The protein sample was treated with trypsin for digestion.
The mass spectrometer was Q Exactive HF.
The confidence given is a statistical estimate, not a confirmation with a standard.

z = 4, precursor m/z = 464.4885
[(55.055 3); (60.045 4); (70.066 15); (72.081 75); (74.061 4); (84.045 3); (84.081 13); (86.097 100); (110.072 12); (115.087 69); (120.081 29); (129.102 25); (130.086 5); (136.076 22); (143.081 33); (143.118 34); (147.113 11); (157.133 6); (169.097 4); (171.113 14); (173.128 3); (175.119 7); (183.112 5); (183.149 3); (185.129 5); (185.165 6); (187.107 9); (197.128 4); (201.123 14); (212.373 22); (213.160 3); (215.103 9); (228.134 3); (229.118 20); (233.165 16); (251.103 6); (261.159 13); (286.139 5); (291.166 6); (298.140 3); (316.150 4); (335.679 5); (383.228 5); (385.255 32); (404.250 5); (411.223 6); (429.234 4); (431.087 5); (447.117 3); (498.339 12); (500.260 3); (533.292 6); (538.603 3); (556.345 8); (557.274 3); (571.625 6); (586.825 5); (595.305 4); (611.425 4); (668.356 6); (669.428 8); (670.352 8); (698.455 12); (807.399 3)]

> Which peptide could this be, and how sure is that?
1. AAVDYYKNIFHEIGSK - confident

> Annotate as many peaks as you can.
mz,ion
60.045,imm S
72.081,imm V
74.061,y1^2+
84.045,imm E-18
84.081,imm K-17
86.097,imm L/I
110.072,imm H
115.087,a2
120.081,imm F
129.102,y1-18
130.086,y1-17
136.076,imm Y
143.081,b2
143.118,int AV-28
147.113,y1
171.113,int AV
187.107,int VD-28
215.103,int VD
228.134,int NI
233.165,int IF-28
261.159,int IF
286.139,int AVD
291.166,y3
335.679,y6^2+
404.250,y4
500.260,y12^3+
533.292,y5
538.603,y13^3+
571.625,y14^3+
586.825,y10^2+
595.305,y15^3+
668.356,y11^2+
670.352,y6
807.399,y13^2+

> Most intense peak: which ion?
The peak at m/z 86.097 is the ion imm L/I, which here means the immonium ion of leucine or isoleucine.